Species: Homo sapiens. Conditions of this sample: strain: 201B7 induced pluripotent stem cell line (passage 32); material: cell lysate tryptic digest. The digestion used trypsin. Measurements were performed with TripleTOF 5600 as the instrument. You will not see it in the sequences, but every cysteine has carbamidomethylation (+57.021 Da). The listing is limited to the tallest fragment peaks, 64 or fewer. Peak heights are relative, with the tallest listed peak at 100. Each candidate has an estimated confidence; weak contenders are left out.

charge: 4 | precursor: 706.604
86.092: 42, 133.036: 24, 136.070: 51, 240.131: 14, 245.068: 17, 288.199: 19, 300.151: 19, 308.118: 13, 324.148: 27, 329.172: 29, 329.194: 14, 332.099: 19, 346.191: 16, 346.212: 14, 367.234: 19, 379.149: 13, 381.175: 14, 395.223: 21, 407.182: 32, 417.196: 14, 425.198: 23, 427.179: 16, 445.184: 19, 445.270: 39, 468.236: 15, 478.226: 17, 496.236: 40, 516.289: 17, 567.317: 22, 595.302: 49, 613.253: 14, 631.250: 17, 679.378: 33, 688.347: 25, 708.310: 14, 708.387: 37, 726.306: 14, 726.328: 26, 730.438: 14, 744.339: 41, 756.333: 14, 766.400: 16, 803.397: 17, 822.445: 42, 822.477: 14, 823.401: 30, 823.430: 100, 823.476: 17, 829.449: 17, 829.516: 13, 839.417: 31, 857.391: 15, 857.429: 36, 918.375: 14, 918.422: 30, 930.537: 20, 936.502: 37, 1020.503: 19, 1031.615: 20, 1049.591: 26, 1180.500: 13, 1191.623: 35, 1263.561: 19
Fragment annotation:
823.430: y8
595.302: internal-PPETAV
822.445: y16²⁺
744.339: b7
496.236: internal-PPETA
445.270: y4
936.502: y9
857.429: b8
679.378: y6
839.417: b8-H2O
726.328: b7-H2O
1049.591: y10
425.198: internal-PPET
395.223: b4-H2O
1020.503: b9
300.151: b3
516.289: y10-H2O²⁺
766.400: y7
346.212: y3
1180.500: b10
What it could be: {"EGILSDEIYCPPETAVLLGSYAVQAK": 0.90}
PTMs: only the fixed ones
Formula: C126H199N29O42S
Calculated mass: 2822.4048 Da
Intensity explained: 42%
Protein match: Ezrin (EZR, P15311)
Protein positions: 108-133
Organism: Homo sapiens
Order not fixed by the main ion series: E1-I3, L4-E7, P11-V16, Y21-A22, Q24-K26